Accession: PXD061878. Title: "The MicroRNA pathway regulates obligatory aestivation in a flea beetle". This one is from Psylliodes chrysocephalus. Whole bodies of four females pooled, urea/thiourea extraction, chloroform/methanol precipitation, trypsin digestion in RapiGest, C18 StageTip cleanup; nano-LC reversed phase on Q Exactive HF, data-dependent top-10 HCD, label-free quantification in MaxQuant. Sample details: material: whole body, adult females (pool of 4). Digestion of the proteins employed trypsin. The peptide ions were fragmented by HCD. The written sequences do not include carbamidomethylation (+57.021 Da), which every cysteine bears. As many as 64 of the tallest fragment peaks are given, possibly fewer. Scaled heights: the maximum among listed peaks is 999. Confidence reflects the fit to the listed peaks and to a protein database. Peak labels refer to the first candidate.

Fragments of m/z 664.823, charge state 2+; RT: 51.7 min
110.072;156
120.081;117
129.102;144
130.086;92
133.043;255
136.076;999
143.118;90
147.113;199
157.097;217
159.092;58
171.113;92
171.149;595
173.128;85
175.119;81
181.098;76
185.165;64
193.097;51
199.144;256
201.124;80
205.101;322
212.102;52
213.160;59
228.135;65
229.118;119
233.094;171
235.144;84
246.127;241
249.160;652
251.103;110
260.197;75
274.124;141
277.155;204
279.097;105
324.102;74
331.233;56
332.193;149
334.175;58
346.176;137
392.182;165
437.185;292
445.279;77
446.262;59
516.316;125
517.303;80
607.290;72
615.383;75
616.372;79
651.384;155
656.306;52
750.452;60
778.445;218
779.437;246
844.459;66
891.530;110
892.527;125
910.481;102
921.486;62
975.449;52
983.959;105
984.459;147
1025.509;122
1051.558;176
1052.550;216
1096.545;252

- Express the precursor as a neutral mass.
  Take the m/z, subtract 1.00728, multiply what remains by 2, and you get 1327.631 Da.

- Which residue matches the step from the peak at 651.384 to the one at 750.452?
  The step is 99.068; valine (V) has residue mass 99.068 and matches it.

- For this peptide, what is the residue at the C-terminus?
  Arginine (R).

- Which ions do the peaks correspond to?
  y1 +R = 175.119; y5 = 651.384; y6 +V = 750.452; y7 +C = 910.481; y8 +D = 1025.509; y9 +A = 1096.545; b2 +TM = 233.094; a2 = 205.101; precursor-NH3 2+ = 656.306; immonium C(cam) = 133.043; immonium Y = 136.076

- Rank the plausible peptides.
    TMADCVSLYLR, 0.99
Probable co-eluting peptide: LYCIYVAIGQK, charge 2, m/z 664.36; its peaks: y1 = 147.113; b2 = 277.155; y3 = 332.193; b3 = 437.185; y4 = 445.279; y5 = 516.316; y6 = 615.383; y7 = 778.445; y8 = 891.530; y9 = 1051.558